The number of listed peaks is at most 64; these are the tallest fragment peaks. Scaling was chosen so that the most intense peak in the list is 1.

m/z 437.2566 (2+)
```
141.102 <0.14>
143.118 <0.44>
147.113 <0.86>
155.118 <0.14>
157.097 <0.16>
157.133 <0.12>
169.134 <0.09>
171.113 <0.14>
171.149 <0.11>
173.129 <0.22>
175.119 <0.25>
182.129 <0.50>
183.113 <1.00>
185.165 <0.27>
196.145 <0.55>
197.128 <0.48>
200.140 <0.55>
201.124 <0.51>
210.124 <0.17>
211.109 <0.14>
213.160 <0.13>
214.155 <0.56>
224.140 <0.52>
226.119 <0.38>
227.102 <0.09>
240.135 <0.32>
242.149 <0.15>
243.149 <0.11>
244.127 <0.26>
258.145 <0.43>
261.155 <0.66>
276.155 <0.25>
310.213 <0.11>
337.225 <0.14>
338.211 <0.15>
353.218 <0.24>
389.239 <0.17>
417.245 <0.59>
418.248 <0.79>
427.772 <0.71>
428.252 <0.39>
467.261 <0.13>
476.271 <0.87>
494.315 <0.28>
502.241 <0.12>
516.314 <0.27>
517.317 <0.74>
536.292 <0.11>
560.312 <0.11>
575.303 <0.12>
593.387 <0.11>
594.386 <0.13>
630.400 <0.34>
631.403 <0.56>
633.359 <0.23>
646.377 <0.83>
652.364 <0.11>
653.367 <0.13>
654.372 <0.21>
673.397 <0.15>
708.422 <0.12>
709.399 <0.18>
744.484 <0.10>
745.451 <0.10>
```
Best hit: QVGISLEK
Confidence: 99%
Competing matches: none
Modifications: none
Precursor error: +2.2 ppm
Cleavages seen: 6 of 7
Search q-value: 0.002
Source protein: Glucokinase regulatory protein (Gckr, Q07071)
Protein positions: 319-326
Species: Rattus norvegicus
Neutral mass: 872.499 Da
Order not shown by the fragments: G3-I4
Ion assignments:
```
141.102 <0.14> <?>
143.118 <0.44> <?>
147.113 <0.86> <y(1)>
155.118 <0.14> <?>
157.097 <0.16> <?>
157.133 <0.12> <?>
169.134 <0.09> <?>
171.113 <0.14> <?>
171.149 <0.11> <?>
173.129 <0.22> <?>
175.119 <0.25> <?>
182.129 <0.50> <?>
183.113 <1.00> <?>
185.165 <0.27> <?>
196.145 <0.55> <?>
197.128 <0.48> <?>
200.140 <0.55> <a(2)>
201.124 <0.51> <?>
210.124 <0.17> <b(2)-H2O>
211.109 <0.14> <b(2)-NH3>
213.160 <0.13> <?>
214.155 <0.56> <?>
224.140 <0.52> <?>
226.119 <0.38> <?>
227.102 <0.09> <?>
240.135 <0.32> <?>
242.149 <0.15> <?>
243.149 <0.11> <?>
244.127 <0.26> <?>
258.145 <0.43> <y(2)-H2O>
261.155 <0.66> <?>
276.155 <0.25> <y(2)>
310.213 <0.11> <?>
337.225 <0.14> <?>
338.211 <0.15> <?>
353.218 <0.24> <?>
389.239 <0.17> <y(3)>
417.245 <0.59> <?>
418.248 <0.79> <?>
427.772 <0.71> <?>
428.252 <0.39> <precursor-H2O^2>
467.261 <0.13> <b(5)-H2O>
476.271 <0.87> <y(4)>
494.315 <0.28> <?>
502.241 <0.12> <?>
516.314 <0.27> <?>
517.317 <0.74> <?>
536.292 <0.11> <?>
560.312 <0.11> <?>
575.303 <0.12> <?>
593.387 <0.11> <?>
594.386 <0.13> <?>
630.400 <0.34> <?>
631.403 <0.56> <?>
633.359 <0.23> <?>
646.377 <0.83> <y(6)>
652.364 <0.11> <?>
653.367 <0.13> <?>
654.372 <0.21> <?>
673.397 <0.15> <?>
708.422 <0.12> <?>
709.399 <0.18> <?>
744.484 <0.10> <?>
745.451 <0.10> <y(7)>
```

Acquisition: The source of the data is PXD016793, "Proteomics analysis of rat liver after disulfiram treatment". Species: Rattus norvegicus. Experimental condition: strain: Sprague-Dawley; material: liver; treatment: none (standard diet alone); dose: 0 mg/kg body weight; medium: standard diet; time: 12 weeks. Cleaved with trypsin. The instrument was Q Exactive, and the fragmentation method was HCD.